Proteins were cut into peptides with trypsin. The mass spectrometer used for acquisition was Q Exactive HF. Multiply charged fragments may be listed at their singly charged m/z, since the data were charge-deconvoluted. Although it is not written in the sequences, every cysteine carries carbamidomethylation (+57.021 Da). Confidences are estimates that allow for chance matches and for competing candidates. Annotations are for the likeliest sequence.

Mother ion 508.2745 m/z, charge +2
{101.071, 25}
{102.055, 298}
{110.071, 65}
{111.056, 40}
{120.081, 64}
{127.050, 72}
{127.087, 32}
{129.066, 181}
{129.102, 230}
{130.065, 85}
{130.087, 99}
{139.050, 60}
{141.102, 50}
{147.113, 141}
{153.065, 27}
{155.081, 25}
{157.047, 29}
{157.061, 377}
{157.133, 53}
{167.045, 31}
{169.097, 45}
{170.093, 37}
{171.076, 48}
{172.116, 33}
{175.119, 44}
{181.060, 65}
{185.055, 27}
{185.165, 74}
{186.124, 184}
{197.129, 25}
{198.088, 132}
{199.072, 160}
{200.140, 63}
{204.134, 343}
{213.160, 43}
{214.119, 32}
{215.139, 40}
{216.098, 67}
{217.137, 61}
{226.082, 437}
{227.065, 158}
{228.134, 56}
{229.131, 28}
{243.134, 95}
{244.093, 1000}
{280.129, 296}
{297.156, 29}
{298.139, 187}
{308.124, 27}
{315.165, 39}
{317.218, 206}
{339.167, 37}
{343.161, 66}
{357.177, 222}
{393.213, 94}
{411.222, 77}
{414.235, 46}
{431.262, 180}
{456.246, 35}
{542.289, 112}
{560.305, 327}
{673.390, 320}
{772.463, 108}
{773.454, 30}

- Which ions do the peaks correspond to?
  102.055 [a1], 129.102 [y1-18], 130.087 [y1-17], 147.113 [y1], 185.165 [VI-28 internal], 186.124 [y2-18], 200.140 [NL-28 internal], 204.134 [y2], 213.160 [VI internal], 214.119 [NV internal], 215.139 [IE-28 internal], 216.098 [a2], 226.082 [b2-18], 227.065 [b2-17], 228.134 [NL internal], 243.134 [IE internal], 244.093 [b2], 315.165 [a3], 317.218 [y3], 339.167 [IEN-18 internal], 343.161 [b3], 357.177 [IEN internal], 414.235 [y4-17], 431.262 [y4], 456.246 [b4], 542.289 [y5-18], 560.305 [y5], 673.390 [y6], 772.463 [y7]

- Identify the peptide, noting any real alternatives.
  [Acetyl]-SNVIENLGK
Estimated confidence: secure, 99%

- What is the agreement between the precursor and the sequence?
  The calculated m/z is 508.2746, so the error is -0.1 ppm.

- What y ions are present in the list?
  y1, y2, y3, y4, y5, y6 and y7.

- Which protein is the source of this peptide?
  Trigger factor (tig, Q0KBK5), residues 2 to 10.